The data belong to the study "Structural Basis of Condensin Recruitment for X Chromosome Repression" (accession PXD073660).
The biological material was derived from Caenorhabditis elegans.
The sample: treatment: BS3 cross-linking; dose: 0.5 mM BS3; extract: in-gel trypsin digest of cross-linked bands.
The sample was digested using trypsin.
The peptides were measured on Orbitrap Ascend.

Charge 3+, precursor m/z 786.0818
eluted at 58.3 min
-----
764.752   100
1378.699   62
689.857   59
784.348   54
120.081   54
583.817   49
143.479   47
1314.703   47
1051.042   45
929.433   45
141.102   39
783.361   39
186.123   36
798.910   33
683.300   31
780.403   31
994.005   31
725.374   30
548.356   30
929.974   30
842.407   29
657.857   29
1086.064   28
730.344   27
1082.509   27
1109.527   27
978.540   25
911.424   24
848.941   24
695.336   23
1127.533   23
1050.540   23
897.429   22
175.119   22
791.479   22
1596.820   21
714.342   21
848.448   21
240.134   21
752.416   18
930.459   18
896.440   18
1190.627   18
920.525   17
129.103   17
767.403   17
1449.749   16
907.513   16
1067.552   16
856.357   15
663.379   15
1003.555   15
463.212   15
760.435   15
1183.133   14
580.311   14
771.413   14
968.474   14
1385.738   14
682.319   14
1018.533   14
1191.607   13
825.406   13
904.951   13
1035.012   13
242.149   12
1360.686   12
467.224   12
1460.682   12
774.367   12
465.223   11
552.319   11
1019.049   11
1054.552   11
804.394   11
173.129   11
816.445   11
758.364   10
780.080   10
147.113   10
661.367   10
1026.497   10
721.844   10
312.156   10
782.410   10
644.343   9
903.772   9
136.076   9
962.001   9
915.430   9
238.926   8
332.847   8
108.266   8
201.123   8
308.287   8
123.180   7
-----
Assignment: K(cam)AIQYVFAPDVM(ox)EKDFLLR, probability 0.80; alternatively (cam)-KAIQYVFAPDVM(ox)EKDFLLR, probability 0.05
From protein: Condensin complex subunit 1 (dpy-28, Q9U2M1) | Position in protein: 229-247 | Organism: Caenorhabditis elegans | Measured neutral mass: 2355.224 Da
Assigned peaks (first sequence): 175.119 y1 | 548.356 y4 | 663.379 y5 | 791.479 y6 | 920.525 y7 | 1067.552 y8 | 583.817 y9++ | 1378.699 y11 | 689.857 y11++ | 1449.749 y12 | 725.374 y12++ | 1596.820 y13 | 798.910 y13++ | 848.448 y14++ | 929.974 y15++ | 994.005 y16++ | 1050.540 y17++ | 1086.064 y18++ | 661.367 b5 | 760.435 b6 | 907.513 b7 | 978.540 b8 | 1190.627 b10 | 904.951 b15++ | 1003.555 y8-CH4SO | 1314.703 y11-CH4SO | 1360.686 y11-H2O | 657.857 y11-CH4SO++ | 1385.738 y12-CH4SO | 816.445 y14-CH4SO++ | 962.001 y16-CH4SO++ | 240.134 b2-NH3 | 120.081 b2-H2O++ | 644.343 b5-NH3 | 896.440 b15-NH3++ | 764.752 parent-CH4SO+++ | 780.080 parent-H2O+++ | 780.403 parent-NH3+++ | 312.156 int. PDV | 136.076 immonium Y | 1051.042 y17++ isotope